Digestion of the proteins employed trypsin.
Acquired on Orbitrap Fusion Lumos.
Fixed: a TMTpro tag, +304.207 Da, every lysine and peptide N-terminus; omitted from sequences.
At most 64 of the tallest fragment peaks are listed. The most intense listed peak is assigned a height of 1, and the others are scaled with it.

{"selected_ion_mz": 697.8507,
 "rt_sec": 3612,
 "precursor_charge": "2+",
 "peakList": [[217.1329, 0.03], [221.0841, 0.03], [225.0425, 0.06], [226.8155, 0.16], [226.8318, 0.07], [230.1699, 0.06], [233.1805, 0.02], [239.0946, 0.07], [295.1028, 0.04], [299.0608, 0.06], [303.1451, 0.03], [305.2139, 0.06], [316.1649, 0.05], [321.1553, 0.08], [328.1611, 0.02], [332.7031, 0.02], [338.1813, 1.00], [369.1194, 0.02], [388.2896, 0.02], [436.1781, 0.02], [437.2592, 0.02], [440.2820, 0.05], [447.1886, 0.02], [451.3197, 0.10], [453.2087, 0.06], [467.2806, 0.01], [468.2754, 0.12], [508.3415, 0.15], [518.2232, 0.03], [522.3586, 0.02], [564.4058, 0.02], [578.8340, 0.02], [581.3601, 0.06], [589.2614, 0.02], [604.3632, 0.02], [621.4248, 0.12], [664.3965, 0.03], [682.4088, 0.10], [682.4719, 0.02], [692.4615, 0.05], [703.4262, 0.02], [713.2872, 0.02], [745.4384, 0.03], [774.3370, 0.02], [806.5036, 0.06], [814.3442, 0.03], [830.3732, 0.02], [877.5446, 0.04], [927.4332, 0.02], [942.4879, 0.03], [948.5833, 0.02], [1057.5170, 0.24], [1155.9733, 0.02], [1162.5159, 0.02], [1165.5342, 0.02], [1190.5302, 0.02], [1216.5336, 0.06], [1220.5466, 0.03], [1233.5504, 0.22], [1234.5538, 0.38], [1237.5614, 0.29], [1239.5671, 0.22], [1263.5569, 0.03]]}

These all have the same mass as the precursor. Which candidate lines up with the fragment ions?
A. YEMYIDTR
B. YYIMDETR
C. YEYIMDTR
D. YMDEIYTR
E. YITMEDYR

Answer: E

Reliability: 0.98
Peaks accounted for: 305.2139 tag ion; 321.1553 y2-NH3; 338.1813 y2; 436.1781 y3-NH3; 440.2820 a1; 453.2087 y3; 468.2754 b1; 581.3601 b2; 664.3965 b3-H2O; 682.4088 b3; 713.2872 y5; 814.3442 y6; 927.4332 y7; 942.4879 b5; 1057.5170 b6